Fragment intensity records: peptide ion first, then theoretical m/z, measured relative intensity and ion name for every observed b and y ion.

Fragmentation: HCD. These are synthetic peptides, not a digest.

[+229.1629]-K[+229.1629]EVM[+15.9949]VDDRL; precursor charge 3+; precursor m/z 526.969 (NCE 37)
132.102 5 y1
288.203 47 y2
294.218 8 b1^2
358.739 36 b2^2
403.230 100 y3
408.273 27 b3^2
481.791 12 b4^2
518.257 3 y4
531.325 3 b5^2
588.839 35 b6^2
617.325 3 y5
646.352 11 b7^2

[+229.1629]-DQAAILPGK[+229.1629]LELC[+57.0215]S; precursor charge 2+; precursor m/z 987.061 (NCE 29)
266.081 2 y2
345.197 27 b1
379.165 2 y3
473.256 19 b2
544.293 26 b3
566.815 2 y8^2
615.330 47 b4
676.919 24 b9^2
715.418 4 y11^2
728.414 72 b5
733.461 26 b10^2
797.982 67 b11^2
841.498 89 b6
854.524 45 b12^2
934.539 36 b13^2
1035.571 6 y7
1132.623 100 y8
1245.707 29 y9
1358.792 11 y10
1429.829 9 y11
1500.866 6 y12
1628.924 4 y13

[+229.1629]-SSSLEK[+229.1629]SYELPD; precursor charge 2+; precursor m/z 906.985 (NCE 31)
231.098 16 y2
317.202 3 b1
344.182 3 y3
404.234 2 b2
491.266 2 b3
545.829 5 b6^2
589.345 5 b7^2
604.350 1 b4
670.877 10 b8^2
733.393 4 b5
735.398 89 b9^2
791.940 100 b10^2
840.466 5 b11^2
1080.578 2 y7
1469.789 3 b9
1582.873 2 b10

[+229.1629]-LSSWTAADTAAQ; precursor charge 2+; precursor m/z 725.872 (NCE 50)
147.076 100 y1
218.114 25 y2
343.254 67 b1
430.286 64 b2
517.318 99 b3
703.398 43 b4
804.445 44 b5
875.482 16 b6
946.520 5 b7
1061.547 5 b8

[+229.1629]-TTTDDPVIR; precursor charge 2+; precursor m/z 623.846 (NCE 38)
175.119 19 y1
331.218 6 b1
432.266 3 b2
484.324 100 y4
533.313 2 b3
599.351 6 y5
648.340 15 b4
763.367 57 b5
860.420 2 b6
916.473 3 y8
959.488 5 b7

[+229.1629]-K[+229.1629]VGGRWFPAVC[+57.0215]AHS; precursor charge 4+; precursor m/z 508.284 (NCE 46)
106.050 7 y1
243.109 54 y2
294.218 36 b1^2
314.146 9 y3
319.552 43 b5^3
343.752 12 b2^2
381.578 16 b6^3
400.773 20 b4^2
430.601 46 b7^3
462.952 100 b8^3
474.177 6 y4
478.824 43 b5^2
486.631 82 b9^3
519.654 12 b10^3
571.864 14 b6^2
573.245 4 y5
587.428 19 b1
645.398 25 b7^2
693.924 45 b8^2
729.443 67 b9^2
778.977 8 b10^2

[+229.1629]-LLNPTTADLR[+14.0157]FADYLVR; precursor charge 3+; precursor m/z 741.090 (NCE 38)
175.119 27 y1
274.187 2 y2
343.254 19 b1
387.271 2 y3
456.338 15 b2
527.296 2 y8^2
550.335 36 y4
570.381 30 b3
583.838 100 y9^2
641.351 1 y10^2
665.362 3 y5
736.399 5 y6
768.482 2 b5
826.444 6 y14^2
836.467 25 b13^2
869.529 2 b6
883.467 16 y7
917.999 7 b14^2
940.007 6 y16^2
974.541 5 b15^2
1024.075 4 b16^2
1055.593 21 b8